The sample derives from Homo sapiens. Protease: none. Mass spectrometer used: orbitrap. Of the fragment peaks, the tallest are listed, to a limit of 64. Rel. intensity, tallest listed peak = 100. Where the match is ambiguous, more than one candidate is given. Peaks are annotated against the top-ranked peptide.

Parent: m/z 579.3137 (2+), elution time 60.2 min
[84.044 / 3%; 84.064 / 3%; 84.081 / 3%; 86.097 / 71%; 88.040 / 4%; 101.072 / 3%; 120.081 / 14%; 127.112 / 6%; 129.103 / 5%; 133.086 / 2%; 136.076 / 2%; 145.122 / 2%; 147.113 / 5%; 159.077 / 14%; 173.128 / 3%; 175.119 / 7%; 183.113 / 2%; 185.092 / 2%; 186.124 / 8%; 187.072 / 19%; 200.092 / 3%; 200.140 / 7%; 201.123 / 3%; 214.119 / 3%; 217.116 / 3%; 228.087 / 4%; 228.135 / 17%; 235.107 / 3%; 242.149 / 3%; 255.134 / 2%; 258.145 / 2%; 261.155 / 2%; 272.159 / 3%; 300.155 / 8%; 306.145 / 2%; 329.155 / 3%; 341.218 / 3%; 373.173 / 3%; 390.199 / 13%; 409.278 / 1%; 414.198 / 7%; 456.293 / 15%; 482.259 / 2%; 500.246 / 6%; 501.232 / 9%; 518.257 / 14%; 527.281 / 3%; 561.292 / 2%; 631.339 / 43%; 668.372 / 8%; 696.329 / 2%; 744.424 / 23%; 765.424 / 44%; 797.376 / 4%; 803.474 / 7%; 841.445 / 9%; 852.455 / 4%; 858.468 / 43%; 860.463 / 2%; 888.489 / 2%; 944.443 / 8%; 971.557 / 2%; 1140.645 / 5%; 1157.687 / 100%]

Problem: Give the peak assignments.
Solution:
| m/z | ion |
|---|---|
| 147.113 | y1 |
| 390.199 | y3 |
| 518.257 | y4 |
| 631.339 | y5 |
| 744.424 | y6 |
| 858.468 | y7 |
| 971.557 | y8 |
| 187.072 | b2 |
| 300.155 | b3 |
| 414.198 | b4 |
| 527.281 | b5 |
| 129.103 | y1-H2O |
| 258.145 | y2-H2O |
| 373.173 | y3-NH3 |
| 500.246 | y4-H2O |
| 501.232 | y4-NH3 |
| 841.445 | y7-NH3 |
| 88.040 | a1 |
| 159.077 | a2 |
| 272.159 | a3 |
| 200.140 | int. IN-CO |
| 228.135 | int. IN |
| 242.149 | int. LQ |
| 341.218 | int. INI |
| 84.044 | imm. E-H2O |
| 84.081 | imm. K-NH3 |
| 86.097 | imm. L/I |
| 101.072 | imm. Q |

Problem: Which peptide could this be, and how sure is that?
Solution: DAINILQNEK (very high, 99%)